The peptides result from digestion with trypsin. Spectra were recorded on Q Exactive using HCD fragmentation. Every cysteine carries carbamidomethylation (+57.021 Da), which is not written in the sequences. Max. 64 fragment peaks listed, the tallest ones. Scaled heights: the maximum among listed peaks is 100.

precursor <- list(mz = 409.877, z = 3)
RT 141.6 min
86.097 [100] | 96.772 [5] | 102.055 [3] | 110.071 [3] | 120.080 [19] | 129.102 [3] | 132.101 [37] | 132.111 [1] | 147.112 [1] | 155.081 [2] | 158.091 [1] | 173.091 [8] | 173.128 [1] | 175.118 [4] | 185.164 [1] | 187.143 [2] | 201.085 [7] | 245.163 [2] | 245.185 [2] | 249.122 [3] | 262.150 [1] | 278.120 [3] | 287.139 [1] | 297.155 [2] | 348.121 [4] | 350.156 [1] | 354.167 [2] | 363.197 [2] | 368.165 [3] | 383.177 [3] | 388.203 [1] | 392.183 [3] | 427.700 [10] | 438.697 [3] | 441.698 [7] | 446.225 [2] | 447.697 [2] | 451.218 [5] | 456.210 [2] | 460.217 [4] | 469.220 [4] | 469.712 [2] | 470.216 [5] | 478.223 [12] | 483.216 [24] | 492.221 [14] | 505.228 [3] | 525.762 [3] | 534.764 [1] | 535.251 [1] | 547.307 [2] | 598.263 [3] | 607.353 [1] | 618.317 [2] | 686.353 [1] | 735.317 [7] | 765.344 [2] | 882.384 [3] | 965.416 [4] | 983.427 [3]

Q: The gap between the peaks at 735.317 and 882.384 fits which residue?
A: A gap of 147.067 fits phenylalanine (F), residue mass 147.068.

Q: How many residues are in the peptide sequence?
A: 10 residues.

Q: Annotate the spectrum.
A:
132.101 → y1 +L
245.185 → y2 +I
201.085 → b2 +AE
348.121 → b3 +M[Oxidation]
598.263 → b5 +LH
735.317 → b6 +H
368.165 → b6++
882.384 → b7 +F
441.698 → b7++
983.427 → b8 +T
492.221 → b8++
965.416 → b8-H2O
483.216 → b8-H2O++
173.091 → a2
249.122 → FT internal
86.097 → imm(L/I)
102.055 → imm(E)
110.071 → imm(H)
120.080 → imm(F)

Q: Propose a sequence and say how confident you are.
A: AEM[Oxidation]LHHFTIL
Estimated probability: 0.99

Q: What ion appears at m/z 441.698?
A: Ion b7++ is the peak at m/z 441.698: the first 7 residues (AEMLHHF), charge 2+.

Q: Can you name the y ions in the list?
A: y1 and y2.

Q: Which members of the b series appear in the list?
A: b2, b3, b5, b6, b7 and b8.